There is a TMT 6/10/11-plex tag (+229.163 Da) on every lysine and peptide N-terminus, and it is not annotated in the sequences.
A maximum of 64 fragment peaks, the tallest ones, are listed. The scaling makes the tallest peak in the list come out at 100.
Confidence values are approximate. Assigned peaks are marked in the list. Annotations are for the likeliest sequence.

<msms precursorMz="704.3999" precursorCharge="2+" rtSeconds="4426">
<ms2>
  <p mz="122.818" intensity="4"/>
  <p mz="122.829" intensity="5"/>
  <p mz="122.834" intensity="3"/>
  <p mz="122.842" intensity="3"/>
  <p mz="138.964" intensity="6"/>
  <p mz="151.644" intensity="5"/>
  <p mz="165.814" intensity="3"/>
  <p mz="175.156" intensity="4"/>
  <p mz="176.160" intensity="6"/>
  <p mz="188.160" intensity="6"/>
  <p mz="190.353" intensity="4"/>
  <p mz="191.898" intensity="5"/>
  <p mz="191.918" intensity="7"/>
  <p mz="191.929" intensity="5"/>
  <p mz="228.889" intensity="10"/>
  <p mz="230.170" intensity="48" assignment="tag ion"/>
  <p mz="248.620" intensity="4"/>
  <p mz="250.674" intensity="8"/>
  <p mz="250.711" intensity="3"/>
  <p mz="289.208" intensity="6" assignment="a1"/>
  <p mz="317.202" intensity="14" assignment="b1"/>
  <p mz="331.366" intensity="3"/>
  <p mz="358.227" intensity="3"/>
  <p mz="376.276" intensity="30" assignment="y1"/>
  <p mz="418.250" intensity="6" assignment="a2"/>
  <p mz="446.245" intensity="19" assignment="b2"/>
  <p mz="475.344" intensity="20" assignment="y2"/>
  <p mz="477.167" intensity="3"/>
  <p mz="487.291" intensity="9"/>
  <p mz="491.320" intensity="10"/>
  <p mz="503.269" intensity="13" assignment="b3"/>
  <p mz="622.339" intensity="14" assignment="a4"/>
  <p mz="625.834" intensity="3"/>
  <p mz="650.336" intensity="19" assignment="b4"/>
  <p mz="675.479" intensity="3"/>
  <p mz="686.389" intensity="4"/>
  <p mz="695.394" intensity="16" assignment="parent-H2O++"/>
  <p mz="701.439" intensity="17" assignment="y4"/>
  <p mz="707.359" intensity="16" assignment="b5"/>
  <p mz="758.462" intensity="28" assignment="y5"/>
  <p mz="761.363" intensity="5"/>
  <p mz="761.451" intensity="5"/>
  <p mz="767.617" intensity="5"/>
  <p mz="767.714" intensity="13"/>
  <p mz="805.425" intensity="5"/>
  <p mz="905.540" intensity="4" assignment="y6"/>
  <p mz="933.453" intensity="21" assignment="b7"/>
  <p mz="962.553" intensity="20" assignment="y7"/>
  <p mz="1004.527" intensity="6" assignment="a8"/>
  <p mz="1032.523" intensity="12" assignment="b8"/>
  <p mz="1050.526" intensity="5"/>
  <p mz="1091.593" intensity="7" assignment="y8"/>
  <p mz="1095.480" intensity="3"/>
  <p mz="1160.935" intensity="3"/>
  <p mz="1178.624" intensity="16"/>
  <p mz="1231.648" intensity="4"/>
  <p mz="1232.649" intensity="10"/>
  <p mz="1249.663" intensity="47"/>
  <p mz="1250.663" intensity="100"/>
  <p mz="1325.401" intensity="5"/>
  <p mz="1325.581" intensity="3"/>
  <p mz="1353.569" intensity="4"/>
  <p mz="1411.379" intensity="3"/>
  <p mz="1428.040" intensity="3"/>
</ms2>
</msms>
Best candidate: SEGFGPEVK
Posterior probability: 0.99
Modifications: only the fixed ones | Elemental formula: C58[13C]8H104N12[15N]2O19 | Monoisotopic mass: 1406.7811 Da | Explained intensity: 48% | Backbone bonds with an ion: 7 of 8 | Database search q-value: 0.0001 | From protein: Glutamyl-tRNA(Gln) amidotransferase subunit A (gatA, A0AAC9Q1W1) | Position in protein: 346-354 | Species: Lacticaseibacillus rhamnosus | Residues whose order the peaks leave open: P6-E7

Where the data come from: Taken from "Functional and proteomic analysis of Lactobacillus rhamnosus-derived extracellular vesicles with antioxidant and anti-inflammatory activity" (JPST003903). The sample is from Lacticaseibacillus rhamnosus. Conditions of this sample: strain: BS-Pro-8 (KCTC 15876BP); material: bacterial vesicles (extracellular vesicles and cell-derived vesicles, pooled); method: TMT 6-plex, nano-LC C18, Orbitrap Exploris 480; tmt channels: extracellular vesicles and cell-derived vesicles. Digestion was done with trypsin. Spectra were acquired by HCD fragmentation.